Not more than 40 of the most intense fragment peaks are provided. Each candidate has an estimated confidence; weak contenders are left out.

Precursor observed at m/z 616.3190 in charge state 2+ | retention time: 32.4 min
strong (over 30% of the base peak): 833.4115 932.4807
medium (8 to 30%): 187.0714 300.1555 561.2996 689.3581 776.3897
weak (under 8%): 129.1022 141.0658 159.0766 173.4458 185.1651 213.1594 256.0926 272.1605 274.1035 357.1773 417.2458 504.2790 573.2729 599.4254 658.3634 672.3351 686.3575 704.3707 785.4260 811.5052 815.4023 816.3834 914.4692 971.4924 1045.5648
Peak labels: 417.25 y(3), 504.28 y(4), 561.30 y(5), 689.36 y(6), 776.39 y(7), 833.41 y(8), 932.48 y(9), 1045.56 y(10), 187.07 b(2), 300.16 b(3), 971.49 b(10), 672.34 y(6)-17, 816.38 y(8)-17, 914.47 y(9)-18, 159.08 a(2), 272.16 a(3), 185.17 internal IV-28, 213.16 internal IV
Assignment: GEIVGSQGSRLE - 99%
Mods: none | Calculated monoisotopic mass: 1230.6204 Da | Precursor error: +2.4 ppm | Matched intensity: 87% | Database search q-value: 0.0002 | Species: Homo sapiens

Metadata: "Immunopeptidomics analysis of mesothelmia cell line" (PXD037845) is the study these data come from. Species: Homo sapiens. No enzymatic digestion preceded the measurement of these peptides. The mass spectrometer used for acquisition was Orbitrap Fusion.